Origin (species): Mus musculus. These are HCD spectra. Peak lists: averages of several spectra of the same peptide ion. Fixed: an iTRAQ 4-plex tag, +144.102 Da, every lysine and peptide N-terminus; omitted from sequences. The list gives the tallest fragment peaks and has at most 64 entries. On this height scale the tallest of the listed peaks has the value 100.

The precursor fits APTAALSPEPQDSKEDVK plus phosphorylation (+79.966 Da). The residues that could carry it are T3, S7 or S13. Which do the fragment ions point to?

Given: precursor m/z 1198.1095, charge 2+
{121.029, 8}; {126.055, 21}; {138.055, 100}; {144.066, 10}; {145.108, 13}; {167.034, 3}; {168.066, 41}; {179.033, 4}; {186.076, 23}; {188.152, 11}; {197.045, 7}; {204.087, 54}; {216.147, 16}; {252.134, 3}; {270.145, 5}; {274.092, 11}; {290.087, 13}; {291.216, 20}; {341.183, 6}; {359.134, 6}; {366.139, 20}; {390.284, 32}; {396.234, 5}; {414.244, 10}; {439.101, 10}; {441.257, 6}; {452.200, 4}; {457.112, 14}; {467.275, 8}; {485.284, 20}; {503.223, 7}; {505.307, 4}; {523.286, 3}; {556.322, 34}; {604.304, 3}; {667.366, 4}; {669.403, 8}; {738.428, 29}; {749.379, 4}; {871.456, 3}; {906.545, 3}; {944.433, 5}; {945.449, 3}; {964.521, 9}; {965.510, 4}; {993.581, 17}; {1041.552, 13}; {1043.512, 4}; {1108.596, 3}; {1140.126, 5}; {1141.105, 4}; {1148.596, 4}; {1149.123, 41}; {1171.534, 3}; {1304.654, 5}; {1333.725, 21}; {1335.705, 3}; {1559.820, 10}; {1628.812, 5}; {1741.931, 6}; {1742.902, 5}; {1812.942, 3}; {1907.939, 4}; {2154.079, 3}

The evidence from b3 at 414.244, b4 at 485.284 and b5 at 556.322 fits S7 and not T3. Agreement with y6 at 993.581, y9 at 1333.725 and y11 at 1559.820 is found for S7 but not for S13. It is on S7, making the peptide APTAALS(ph)PEPQDSKEDVK.

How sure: confident, 99%
Ion assignments: 145.108 [whole tag], 188.152 [a1], 216.147 [b1], 252.134 [internal-PTA-H2O], 270.145 [internal-PTA], 291.216 [y1], 341.183 [internal-PTAA], 390.284 [y2], 396.234 [b3-H2O], 414.244 [b3], 467.275 [b4-H2O], 485.284 [b4], 505.307 [y3], 556.322 [b5], 604.304 [internal-DSKE], 667.366 [y9 2+], 669.403 [b6], 738.428 [b7-H3PO4], 871.456 [y13-H3PO4 2+], 906.545 [y5], 964.521 [b9-H3PO4], 965.510 [b9-H3PO4 isotope], 993.581 [y6], 1041.552 [y17-H3PO4 2+], 1108.596 [y7], 1149.123 [prec-H3PO4 2+], 1304.654 [b12-H3PO4], 1333.725 [y9], 1559.820 [y11], 1628.812 [y12-H3PO4], 1741.931 [y13-H3PO4], 1812.942 [y14-H3PO4], 1907.939 [b16-H3PO4]